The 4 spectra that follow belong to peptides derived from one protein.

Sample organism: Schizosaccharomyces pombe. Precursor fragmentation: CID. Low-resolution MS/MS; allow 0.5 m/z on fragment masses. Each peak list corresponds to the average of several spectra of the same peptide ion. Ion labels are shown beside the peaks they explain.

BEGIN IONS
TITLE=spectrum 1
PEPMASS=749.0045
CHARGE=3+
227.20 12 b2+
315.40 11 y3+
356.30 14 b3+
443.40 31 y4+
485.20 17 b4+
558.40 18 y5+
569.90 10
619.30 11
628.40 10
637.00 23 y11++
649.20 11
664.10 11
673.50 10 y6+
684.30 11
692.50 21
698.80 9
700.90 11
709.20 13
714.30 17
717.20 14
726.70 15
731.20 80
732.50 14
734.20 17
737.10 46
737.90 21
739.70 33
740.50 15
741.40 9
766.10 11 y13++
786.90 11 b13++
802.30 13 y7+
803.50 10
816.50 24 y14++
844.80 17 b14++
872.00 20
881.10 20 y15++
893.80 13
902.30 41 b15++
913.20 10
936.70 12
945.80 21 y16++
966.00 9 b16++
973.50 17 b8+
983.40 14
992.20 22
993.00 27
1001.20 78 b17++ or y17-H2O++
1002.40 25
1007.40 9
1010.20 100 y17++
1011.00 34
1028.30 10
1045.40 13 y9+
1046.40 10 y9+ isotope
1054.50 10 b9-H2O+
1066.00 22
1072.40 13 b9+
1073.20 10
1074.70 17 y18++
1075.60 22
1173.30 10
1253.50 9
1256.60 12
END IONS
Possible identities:
- PEEEETEEVKNEEDDKAPK, probability 99%

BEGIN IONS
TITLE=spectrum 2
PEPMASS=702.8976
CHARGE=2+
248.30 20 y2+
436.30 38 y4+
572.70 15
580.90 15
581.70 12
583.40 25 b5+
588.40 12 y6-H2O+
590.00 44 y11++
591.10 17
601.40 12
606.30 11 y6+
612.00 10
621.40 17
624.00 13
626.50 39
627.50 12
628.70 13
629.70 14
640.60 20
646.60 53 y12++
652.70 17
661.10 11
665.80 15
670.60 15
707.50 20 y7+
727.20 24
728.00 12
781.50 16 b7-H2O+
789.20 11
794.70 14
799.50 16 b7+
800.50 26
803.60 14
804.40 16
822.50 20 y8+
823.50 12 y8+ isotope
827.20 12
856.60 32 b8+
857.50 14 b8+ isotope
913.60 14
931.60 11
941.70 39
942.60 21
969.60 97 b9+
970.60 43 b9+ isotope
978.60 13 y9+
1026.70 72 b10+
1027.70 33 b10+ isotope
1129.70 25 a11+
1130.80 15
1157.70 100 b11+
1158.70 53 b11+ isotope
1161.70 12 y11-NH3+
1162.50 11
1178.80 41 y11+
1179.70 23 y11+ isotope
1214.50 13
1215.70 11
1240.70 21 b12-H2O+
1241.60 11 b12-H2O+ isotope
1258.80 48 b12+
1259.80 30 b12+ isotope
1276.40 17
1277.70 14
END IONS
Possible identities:
- ILSIRDTGIGMTK, probability 99%

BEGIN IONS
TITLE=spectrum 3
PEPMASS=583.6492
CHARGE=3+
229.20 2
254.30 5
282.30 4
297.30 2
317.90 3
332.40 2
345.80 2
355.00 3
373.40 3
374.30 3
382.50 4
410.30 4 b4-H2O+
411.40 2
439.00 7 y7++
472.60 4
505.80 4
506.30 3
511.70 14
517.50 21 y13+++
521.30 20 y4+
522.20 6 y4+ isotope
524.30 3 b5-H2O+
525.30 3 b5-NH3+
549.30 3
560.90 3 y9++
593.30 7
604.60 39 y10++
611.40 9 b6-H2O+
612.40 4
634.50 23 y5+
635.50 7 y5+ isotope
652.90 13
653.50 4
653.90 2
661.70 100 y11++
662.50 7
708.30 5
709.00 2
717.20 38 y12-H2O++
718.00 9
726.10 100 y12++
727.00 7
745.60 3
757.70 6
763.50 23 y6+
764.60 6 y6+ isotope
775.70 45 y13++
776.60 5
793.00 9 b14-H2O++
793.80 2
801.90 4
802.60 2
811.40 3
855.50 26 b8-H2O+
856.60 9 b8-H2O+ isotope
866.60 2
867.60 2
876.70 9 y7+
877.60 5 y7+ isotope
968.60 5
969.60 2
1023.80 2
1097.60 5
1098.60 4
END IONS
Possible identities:
- QAVENSPFLEIFRAK, probability 99%

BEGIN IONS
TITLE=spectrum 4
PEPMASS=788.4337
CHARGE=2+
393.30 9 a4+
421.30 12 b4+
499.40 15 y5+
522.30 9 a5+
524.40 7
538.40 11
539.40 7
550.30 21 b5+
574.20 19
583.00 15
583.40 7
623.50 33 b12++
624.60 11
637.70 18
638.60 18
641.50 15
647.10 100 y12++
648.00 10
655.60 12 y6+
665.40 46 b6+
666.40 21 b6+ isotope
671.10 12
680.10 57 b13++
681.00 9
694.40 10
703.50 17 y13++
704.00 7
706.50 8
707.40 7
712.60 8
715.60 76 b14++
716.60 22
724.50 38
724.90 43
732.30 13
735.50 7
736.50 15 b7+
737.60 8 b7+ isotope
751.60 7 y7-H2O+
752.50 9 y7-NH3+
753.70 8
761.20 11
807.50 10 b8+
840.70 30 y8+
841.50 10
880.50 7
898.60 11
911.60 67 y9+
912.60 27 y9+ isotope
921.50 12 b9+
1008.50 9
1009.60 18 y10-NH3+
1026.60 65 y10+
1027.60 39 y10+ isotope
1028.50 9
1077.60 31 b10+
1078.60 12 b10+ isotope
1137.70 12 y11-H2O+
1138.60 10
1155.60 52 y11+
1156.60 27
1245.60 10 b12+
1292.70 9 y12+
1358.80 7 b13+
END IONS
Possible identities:
- LGIHEDAANRPALAK, probability 99%

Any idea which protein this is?
Heat shock protein 90 homolog (swo1, P41887).

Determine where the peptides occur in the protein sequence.
ILSIRDTGIGMTK (75-87), PEEEETEEVKNEEDDKAPK (219-237), LGIHEDAANRPALAK (422-436), QAVENSPFLEIFRAK (475-489).

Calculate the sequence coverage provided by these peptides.
Covered: 62 of 704 residues = 9%.